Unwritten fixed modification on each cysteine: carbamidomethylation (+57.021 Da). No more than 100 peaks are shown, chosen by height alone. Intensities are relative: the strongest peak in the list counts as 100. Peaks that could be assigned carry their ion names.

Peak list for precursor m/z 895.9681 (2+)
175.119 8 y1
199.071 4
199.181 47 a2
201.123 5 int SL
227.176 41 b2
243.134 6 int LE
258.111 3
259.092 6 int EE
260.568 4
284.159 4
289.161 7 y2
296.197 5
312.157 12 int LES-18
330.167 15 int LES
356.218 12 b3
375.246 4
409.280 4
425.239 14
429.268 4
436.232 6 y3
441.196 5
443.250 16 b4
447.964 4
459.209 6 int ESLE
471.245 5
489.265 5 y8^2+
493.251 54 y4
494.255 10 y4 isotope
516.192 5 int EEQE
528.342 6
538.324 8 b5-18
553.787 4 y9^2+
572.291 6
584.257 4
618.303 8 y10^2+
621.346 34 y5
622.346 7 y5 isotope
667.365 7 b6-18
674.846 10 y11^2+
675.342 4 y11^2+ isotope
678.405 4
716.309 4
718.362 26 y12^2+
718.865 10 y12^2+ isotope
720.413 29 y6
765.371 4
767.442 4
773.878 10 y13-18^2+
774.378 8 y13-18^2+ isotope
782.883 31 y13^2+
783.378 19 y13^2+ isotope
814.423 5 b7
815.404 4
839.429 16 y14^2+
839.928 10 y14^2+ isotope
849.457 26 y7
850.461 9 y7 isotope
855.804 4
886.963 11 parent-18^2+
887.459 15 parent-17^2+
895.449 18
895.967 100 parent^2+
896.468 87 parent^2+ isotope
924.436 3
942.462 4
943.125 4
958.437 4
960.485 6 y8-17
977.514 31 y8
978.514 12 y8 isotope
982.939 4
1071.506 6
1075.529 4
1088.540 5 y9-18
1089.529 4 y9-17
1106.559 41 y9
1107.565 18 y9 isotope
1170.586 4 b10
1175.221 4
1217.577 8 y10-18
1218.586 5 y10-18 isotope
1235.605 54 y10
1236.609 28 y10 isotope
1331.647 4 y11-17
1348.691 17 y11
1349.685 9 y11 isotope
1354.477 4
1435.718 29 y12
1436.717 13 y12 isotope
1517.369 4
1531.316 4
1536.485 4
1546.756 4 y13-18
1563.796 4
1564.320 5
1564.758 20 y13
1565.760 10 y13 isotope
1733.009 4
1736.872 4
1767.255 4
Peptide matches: {"LLESLEEQEVKGFNR": 0.99}
Elemental formula: C78H127N21O27
Precursor mass error: +0.3 ppm
Explained intensity: 85%
Cleavages seen: 14 of 14
Measured neutral mass: 1789.922 Da
Order not fixed by the main ion series: none

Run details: Experimental condition: run type: standard. The technique used to fragment the peptides was HCD. Source: synthetic peptides.